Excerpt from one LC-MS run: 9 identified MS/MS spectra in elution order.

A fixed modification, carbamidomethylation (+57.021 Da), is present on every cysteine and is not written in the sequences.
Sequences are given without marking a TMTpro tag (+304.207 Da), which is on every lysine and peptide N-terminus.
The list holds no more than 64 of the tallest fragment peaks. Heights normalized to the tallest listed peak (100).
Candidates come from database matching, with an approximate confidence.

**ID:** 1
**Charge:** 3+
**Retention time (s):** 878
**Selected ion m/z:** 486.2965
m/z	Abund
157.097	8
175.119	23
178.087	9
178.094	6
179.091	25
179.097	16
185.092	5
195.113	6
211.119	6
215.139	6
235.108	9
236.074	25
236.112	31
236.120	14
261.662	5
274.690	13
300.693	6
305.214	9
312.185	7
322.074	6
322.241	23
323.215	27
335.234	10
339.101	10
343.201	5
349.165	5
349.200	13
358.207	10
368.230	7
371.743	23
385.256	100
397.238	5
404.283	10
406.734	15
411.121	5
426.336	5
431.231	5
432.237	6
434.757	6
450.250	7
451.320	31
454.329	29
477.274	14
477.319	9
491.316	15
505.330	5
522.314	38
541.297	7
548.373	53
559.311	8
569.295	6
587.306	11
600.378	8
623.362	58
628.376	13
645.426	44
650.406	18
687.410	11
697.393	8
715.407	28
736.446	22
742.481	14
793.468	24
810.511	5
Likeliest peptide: VSHSPPPK
P(correct): 0.99
Runners-up: none in contention
Residues whose order the peaks leave open: none
Annotation: {"274.69": "y2++", "305.21": "whole tag", "323.22": "y3++", "349.20": "b4-H2O++", "358.21": "b4++", "371.74": "y4++", "404.28": "b1", "406.73": "b5++", "451.32": "y1", "491.32": "b2", "548.37": "y2", "600.38": "a3", "628.38": "b3", "645.43": "y3", "687.41": "a4", "697.39": "b4-H2O", "715.41": "b4", "742.48": "y4"}

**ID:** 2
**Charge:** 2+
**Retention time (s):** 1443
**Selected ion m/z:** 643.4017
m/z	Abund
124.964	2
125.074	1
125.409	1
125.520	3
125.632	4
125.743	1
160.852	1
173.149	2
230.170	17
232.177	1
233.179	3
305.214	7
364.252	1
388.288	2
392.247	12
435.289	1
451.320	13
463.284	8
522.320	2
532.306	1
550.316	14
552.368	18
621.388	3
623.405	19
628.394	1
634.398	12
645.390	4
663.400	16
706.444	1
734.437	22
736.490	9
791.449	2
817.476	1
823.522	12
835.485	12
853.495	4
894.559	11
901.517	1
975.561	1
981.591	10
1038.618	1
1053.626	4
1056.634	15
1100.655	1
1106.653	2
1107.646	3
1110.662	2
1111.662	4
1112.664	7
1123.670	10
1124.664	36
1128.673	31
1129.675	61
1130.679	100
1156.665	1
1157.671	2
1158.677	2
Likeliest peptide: SASLATK
P(correct): 0.99
Runners-up: none in contention
Residues whose order the peaks leave open: none
Annotation: {"305.21": "whole tag", "364.25": "a1", "392.25": "b1", "435.29": "a2", "451.32": "y1", "463.28": "b2", "522.32": "a3", "532.31": "b3-H2O", "550.32": "b3", "552.37": "y2", "623.41": "y3", "634.40": "precursor-H2O++", "645.39": "b4-H2O", "663.40": "b4", "706.44": "a5", "734.44": "b5", "736.49": "y4", "817.48": "b6-H2O", "823.52": "y5", "835.49": "b6", "894.56": "y6"}

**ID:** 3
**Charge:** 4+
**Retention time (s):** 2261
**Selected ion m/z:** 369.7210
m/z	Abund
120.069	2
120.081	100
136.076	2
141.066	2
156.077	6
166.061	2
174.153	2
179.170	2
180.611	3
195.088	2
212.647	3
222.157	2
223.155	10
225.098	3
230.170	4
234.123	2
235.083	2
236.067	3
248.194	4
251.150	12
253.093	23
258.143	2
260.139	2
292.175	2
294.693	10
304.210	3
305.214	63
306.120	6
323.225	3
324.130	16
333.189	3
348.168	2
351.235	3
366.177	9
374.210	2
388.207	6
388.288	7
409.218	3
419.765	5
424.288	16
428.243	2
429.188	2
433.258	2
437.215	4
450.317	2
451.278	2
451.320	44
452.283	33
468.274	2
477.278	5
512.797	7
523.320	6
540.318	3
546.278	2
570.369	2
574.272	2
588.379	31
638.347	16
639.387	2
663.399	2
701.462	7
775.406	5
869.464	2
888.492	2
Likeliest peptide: FADHLHK
P(correct): 0.99
Runners-up: none in contention
Residues whose order the peaks leave open: none
Annotation: {"120.08": "immonium F", "223.16": "HL-CO internal", "225.10": "DH-CO internal", "251.15": "HL internal", "253.09": "DH internal", "294.69": "y2++", "305.21": "whole tag", "324.13": "ADH internal", "351.24": "y3++", "366.18": "DHL internal", "388.21": "b4++", "419.77": "y4++", "424.29": "a1", "437.22": "ADHL internal", "451.32": "y1", "452.28": "b1", "468.27": "y5-H2O++", "477.28": "y5++", "512.80": "y6++", "523.32": "b2", "570.37": "y2-H2O", "588.38": "y2", "638.35": "b3", "701.46": "y3", "775.41": "b4", "888.49": "b5"}

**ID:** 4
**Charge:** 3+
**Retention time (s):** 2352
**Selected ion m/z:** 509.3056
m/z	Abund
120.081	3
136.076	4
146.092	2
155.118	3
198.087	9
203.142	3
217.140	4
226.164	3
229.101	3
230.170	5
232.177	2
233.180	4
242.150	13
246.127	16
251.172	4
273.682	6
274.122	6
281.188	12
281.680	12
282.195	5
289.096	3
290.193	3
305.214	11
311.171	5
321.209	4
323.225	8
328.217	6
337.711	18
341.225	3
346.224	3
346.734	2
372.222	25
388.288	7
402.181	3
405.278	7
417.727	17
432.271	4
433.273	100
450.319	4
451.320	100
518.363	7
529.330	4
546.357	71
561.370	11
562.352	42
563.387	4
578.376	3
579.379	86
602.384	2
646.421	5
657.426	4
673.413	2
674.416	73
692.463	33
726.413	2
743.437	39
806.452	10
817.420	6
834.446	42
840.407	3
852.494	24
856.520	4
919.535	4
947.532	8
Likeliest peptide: QIQCLQK
P(correct): 0.99
Runners-up: none in contention
Residues whose order the peaks leave open: none
Annotation: {"226.16": "y1++", "242.15": "IQ internal", "246.13": "CL-CO internal", "274.12": "CL internal", "281.68": "y2-NH3++", "289.10": "QC internal", "290.19": "y2++", "305.21": "whole tag", "346.73": "y3++", "402.18": "IQC internal", "405.28": "a1", "433.27": "b1", "451.32": "y1", "518.36": "a2", "529.33": "b2-NH3", "546.36": "b2", "561.37": "y2-H2O", "562.35": "y2-NH3", "579.38": "y2", "646.42": "a3", "674.42": "b3", "692.46": "y3", "806.45": "a4", "817.42": "b4-NH3", "834.45": "b4", "852.49": "y4", "919.54": "a5", "947.53": "b5"}

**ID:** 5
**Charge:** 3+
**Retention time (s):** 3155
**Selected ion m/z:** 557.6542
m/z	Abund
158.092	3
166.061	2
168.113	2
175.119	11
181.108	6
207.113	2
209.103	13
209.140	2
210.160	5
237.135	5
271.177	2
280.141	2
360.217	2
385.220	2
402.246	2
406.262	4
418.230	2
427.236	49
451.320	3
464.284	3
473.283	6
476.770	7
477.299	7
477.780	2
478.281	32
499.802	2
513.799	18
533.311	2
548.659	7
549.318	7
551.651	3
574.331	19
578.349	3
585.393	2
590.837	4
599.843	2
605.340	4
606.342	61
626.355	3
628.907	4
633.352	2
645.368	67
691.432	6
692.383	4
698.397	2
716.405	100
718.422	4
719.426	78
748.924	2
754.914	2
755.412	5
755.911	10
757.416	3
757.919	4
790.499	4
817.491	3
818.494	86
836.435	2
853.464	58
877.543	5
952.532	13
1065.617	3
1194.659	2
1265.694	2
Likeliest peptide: TAEIVHAATANLR
P(correct): 0.99
Runners-up: none in contention
Residues whose order the peaks leave open: none
Annotation: {"158.09": "y1-NH3", "175.12": "y1", "181.11": "HA-CO internal", "209.10": "HA internal", "209.14": "VH-CO internal", "237.14": "VH internal", "271.18": "y2-NH3", "280.14": "HAA internal", "385.22": "y3-NH3", "402.25": "y3", "406.26": "b1", "418.23": "y8-H2O++", "427.24": "y8++", "473.28": "y4", "476.77": "y9++", "477.30": "b2", "478.28": "b6++", "513.80": "b7++", "533.31": "y10++", "549.32": "b8++", "551.65": "precursor-H2O+++", "574.33": "y5", "578.35": "a3", "590.84": "b9-H2O++", "599.84": "b9++", "606.34": "b3", "626.36": "b10-H2O++", "633.35": "y12++", "645.37": "y6", "691.43": "a4", "692.38": "b11++", "698.40": "y7-H2O", "716.41": "y7", "719.43": "b4", "748.92": "b12++", "790.50": "a5", "818.49": "b5", "836.44": "y8-NH3", "853.46": "y8", "952.53": "y9", "1065.62": "y10", "1194.66": "y11", "1265.69": "y12"}

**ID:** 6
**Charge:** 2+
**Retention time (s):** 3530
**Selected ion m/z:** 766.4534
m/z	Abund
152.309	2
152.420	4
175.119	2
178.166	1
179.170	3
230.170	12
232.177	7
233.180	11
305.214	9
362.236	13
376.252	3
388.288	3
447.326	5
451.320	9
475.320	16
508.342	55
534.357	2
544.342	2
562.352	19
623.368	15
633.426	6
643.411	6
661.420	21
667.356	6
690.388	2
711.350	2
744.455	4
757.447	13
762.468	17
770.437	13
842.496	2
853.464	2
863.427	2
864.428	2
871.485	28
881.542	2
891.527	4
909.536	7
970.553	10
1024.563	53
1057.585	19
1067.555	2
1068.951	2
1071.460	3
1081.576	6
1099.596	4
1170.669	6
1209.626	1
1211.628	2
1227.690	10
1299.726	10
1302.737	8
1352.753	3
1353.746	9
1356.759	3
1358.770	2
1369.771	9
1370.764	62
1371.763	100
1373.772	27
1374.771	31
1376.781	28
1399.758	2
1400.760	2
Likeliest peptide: GLSVTFDGK
P(correct): 0.99
Runners-up: none in contention
Residues whose order the peaks leave open: none
Annotation: {"305.21": "whole tag", "362.24": "b1", "447.33": "a2", "451.32": "y1", "475.32": "b2", "508.34": "y2", "534.36": "a3", "544.34": "b3-H2O", "562.35": "b3", "623.37": "y3", "633.43": "a4", "643.41": "b4-H2O", "661.42": "b4", "744.46": "b5-H2O", "757.45": "precursor-H2O++", "762.47": "b5", "770.44": "y4", "871.49": "y5", "881.54": "a6", "891.53": "b6-H2O", "909.54": "b6", "970.55": "y6", "1024.56": "b7", "1057.59": "y7", "1081.58": "b8", "1170.67": "y8"}

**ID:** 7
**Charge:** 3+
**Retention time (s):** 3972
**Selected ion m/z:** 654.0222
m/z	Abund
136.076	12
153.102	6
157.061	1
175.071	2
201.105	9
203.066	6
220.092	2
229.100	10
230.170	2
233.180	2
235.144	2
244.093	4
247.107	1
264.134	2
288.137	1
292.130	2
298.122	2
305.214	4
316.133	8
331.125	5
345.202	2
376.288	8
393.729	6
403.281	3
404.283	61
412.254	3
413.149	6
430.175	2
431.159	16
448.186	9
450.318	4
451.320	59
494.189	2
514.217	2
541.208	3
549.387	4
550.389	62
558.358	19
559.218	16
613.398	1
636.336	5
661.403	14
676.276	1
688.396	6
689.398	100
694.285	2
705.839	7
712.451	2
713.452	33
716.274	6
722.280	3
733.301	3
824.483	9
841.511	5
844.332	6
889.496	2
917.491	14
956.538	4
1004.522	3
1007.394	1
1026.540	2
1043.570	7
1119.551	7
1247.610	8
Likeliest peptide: VPGMPMSDQYVK
P(correct): 0.99
Runners-up: none in contention
Residues whose order the peaks leave open: P2-G3, P5-M6
Annotation: {"136.08": "immonium Y", "175.07": "SD-CO internal", "201.11": "MP-CO internal", "203.07": "SD internal", "229.10": "MP internal", "244.09": "DQ internal", "264.13": "QY-CO internal", "292.13": "QY internal", "298.12": "PMS-H2O internal", "305.21": "whole tag", "316.13": "PMS internal", "331.13": "SDQ internal", "376.29": "a1", "404.28": "b1", "431.16": "PMSD internal", "451.32": "y1", "494.19": "SDQY internal", "514.22": "PGMPM internal", "550.39": "y2", "558.36": "b3", "559.22": "PMSDQ internal", "636.34": "y8++", "661.40": "a4", "689.40": "b4", "713.45": "y3", "722.28": "PMSDQY internal", "824.48": "y4-NH3", "841.51": "y4", "889.50": "a6", "917.49": "b6", "956.54": "y5", "1004.52": "b7", "1026.54": "y6-NH3", "1043.57": "y6", "1119.55": "b8", "1247.61": "b9"}

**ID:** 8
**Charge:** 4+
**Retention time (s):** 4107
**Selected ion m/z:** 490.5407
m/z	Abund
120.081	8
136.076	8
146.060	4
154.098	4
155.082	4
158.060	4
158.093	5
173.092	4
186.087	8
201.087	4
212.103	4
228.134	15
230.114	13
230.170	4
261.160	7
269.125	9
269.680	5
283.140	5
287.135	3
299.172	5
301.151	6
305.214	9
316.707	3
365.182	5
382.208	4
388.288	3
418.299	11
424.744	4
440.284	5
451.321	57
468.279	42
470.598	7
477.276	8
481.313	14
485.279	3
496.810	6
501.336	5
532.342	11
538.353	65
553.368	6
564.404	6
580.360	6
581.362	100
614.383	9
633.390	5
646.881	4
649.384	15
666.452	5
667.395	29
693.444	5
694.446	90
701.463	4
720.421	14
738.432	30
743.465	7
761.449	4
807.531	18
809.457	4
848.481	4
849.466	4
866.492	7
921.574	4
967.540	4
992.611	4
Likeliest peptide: YLILNATQAESK
P(correct): 0.99
Runners-up: none in contention
Residues whose order the peaks leave open: none
Annotation: {"136.08": "immonium Y", "155.08": "AT-H2O internal", "158.09": "NA-CO internal", "173.09": "AT internal", "186.09": "NA internal", "201.09": "AE internal", "212.10": "TQ-H2O internal", "228.13": "LN internal", "230.11": "TQ internal", "269.13": "NAT-H2O internal", "269.68": "y2++", "283.14": "ATQ-H2O internal", "287.14": "NAT internal", "299.17": "LNA internal", "301.15": "ATQ internal", "305.21": "whole tag", "424.74": "y5-H2O++", "440.28": "a1", "451.32": "y1", "468.28": "b1", "538.35": "y2", "553.37": "a2", "581.36": "b2", "649.38": "y3-H2O", "666.45": "a3", "667.40": "y3", "694.45": "b3", "720.42": "y4-H2O", "738.43": "y4", "807.53": "b4", "848.48": "y5-H2O", "849.47": "y5-NH3", "866.49": "y5", "921.57": "b5", "967.54": "y6", "992.61": "b6"}

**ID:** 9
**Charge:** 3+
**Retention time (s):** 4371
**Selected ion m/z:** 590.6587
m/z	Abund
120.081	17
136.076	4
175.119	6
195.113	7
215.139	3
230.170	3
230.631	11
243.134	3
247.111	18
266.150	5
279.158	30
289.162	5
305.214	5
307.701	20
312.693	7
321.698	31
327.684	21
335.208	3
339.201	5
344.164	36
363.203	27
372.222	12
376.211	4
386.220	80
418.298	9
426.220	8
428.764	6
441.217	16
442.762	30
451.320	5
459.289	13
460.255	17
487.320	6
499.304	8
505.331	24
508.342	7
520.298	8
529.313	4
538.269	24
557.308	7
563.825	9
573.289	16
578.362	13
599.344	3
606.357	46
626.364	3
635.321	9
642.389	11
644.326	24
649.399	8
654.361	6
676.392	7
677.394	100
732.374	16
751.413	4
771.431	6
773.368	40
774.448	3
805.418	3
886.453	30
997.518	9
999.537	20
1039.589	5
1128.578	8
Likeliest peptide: LSHELLEAFHNR
P(correct): 0.99
Runners-up: none in contention
Residues whose order the peaks leave open: none
Annotation: {"120.08": "immonium F", "175.12": "y1", "215.14": "EL-CO internal", "243.13": "EL internal", "289.16": "y2", "305.21": "whole tag", "312.69": "b3-H2O++", "321.70": "b3++", "386.22": "b4++", "418.30": "b1", "426.22": "y3", "442.76": "b5++", "487.32": "b2-H2O", "499.30": "b6++", "505.33": "b2", "563.83": "b7++", "573.29": "y4", "599.34": "b8++", "642.39": "b3", "644.33": "y5", "771.43": "b4", "773.37": "y6", "886.45": "y7", "999.54": "y8", "1128.58": "y9"}

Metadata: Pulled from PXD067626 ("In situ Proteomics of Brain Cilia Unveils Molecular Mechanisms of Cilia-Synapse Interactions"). organism=Mus musculus. Proximity biotinylation with an Arl13b-TurboID knock-in mouse was used to map the proteome of primary cilia in brain and compare it with kidney cilia. Streptavidin-enriched biotinylated proteins from TurboID and control tissues were quantified by multiplexed TMTpro proteomics after high-pH fractionation. The proteins were cleaved with trypsin. The peptide ions were fragmented by HCD.